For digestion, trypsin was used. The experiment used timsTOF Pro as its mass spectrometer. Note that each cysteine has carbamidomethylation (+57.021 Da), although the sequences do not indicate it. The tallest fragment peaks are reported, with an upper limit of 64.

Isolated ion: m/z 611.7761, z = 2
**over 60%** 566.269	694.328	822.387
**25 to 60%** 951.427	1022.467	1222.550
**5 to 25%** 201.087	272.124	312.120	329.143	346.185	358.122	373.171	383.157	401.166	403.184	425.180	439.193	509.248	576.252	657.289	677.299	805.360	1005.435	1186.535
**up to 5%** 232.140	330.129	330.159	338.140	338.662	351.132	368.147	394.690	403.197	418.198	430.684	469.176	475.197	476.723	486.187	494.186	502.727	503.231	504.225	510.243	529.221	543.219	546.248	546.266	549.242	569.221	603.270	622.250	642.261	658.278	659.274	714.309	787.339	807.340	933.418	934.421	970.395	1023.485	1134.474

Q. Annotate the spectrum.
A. 201.087 [b_2] | 232.140 [y_2] | 272.124 [b_3] | 312.120 [int. EAE-H2O] | 330.129 [int. EAE] | 346.185 [y_3] | 373.171 [a_4] | 383.157 [b_4-H2O] | 401.166 [b_4] | 403.184 [y_7-NH3++] | 502.727 [y_9-H2O++] | 509.248 [y_4] | 529.221 [b_5] | 549.242 [y_5-NH3] | 566.269 [y_5] | 576.252 [y_10++] | 603.270 [precursor-NH3++] | 657.289 [b_6] | 677.299 [y_6-NH3] | 694.328 [y_6] | 714.309 [b_7] | 805.360 [y_7-NH3] | 822.387 [y_7] | 933.418 [y_8-H2O] | 951.427 [y_8] | 1005.435 [y_9-NH3] | 1022.467 [y_9] | 1134.474 [y_10-NH3] | 1222.550 [precursor]

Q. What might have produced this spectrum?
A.
#1 AEAEQQGYNGR [confident, 99%]